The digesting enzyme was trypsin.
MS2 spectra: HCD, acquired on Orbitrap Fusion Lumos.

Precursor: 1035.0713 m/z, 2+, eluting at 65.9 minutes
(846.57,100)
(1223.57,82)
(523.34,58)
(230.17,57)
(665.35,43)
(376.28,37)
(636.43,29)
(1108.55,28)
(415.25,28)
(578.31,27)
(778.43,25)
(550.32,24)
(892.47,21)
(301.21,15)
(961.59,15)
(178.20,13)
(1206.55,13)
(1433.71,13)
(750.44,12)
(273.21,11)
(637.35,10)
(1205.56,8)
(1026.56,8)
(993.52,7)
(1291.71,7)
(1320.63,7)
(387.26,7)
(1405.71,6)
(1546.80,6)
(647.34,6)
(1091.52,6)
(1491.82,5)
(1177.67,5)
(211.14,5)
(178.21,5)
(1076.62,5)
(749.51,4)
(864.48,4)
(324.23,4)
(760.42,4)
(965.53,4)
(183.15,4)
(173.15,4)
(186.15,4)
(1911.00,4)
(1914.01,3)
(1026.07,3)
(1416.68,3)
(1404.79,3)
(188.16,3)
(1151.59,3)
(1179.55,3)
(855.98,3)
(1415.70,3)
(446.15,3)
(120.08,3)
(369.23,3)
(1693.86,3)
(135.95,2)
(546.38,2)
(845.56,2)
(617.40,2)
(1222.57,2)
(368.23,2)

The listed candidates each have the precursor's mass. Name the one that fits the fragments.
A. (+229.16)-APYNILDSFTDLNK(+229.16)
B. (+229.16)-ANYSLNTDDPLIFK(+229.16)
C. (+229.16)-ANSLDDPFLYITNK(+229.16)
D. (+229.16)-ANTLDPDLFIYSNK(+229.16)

B, which is (+229.16)-ANYSLNTDDPLIFK(+229.16). Matches among the b and y ions: 3 for A, 24 for B, 4 for C and 4 for D.

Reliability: 99%
Fragment matches: {"120.08": "F immonium", "183.15": "int PL-CO", "211.14": "int PL", "230.17": "cleaved tag", "273.21": "a1", "301.21": "b1", "324.23": "int PLI", "376.28": "y1", "387.26": "a2", "415.25": "b2", "446.15": "int NTDD", "523.34": "y2", "550.32": "a3", "578.31": "b3", "636.43": "y3", "637.35": "y9-H2O(2+)", "647.34": "b4-H2O", "665.35": "b4", "749.51": "y4", "750.44": "a5", "760.42": "b5-H2O", "778.43": "b5", "846.57": "y5", "864.48": "a6", "892.47": "b6", "961.59": "y6", "965.53": "a7", "993.52": "b7", "1026.07": "prec-H2O(2+)", "1026.56": "prec-NH3(2+)", "1076.62": "y7", "1091.52": "b8-NH3", "1108.55": "b8", "1177.67": "y8", "1205.56": "b9-H2O", "1206.55": "b9-NH3", "1223.57": "b9", "1291.71": "y9", "1320.63": "b10", "1404.79": "y10", "1405.71": "a11", "1415.70": "b11-H2O", "1416.68": "b11-NH3", "1433.71": "b11", "1491.82": "y11", "1546.80": "b12", "1693.86": "b13"}